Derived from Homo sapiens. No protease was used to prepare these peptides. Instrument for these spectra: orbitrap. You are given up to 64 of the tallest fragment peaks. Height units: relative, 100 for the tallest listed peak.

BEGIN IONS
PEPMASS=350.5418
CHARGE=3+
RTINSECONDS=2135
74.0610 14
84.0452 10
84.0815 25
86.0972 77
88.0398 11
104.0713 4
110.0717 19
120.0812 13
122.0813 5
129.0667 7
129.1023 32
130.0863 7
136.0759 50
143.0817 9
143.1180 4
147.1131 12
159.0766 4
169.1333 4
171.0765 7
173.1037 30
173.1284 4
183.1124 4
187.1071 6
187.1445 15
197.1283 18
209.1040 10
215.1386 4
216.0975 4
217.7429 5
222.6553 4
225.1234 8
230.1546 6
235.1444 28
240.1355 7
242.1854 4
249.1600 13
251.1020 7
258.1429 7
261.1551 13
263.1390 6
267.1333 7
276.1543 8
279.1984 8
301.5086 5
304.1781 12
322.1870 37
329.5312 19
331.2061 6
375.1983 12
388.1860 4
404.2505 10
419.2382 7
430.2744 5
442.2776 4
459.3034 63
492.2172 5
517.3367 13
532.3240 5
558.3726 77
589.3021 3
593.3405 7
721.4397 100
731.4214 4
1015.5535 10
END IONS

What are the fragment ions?
721.4397: y6; 86.0972: imm L/I; 558.3726: y5; 459.3034: y4; 136.0759: imm Y; 129.1023: y1-18; 235.1444: int. YV-28; 84.0815: imm K-17; 197.1283: int. TI-18; 187.1445: int. TI-28; 74.0610: y1^2; 147.1131: y1; 130.0863: y1-17; 263.1390: int. YV; 230.1546: y4^2; 216.0975: b2; 215.1386: int. TI; 442.2776: y4-17

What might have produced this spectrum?
  NTIYVGRVK (prob. 98%)
Probably co-isolated: HAIPIIKEK (3+, m/z 350.22): 209.1040: b2; 276.1543: y2; 322.1870: b3; 404.2505: y3; 419.2382: b4; 517.3367: y4; 532.3240: b5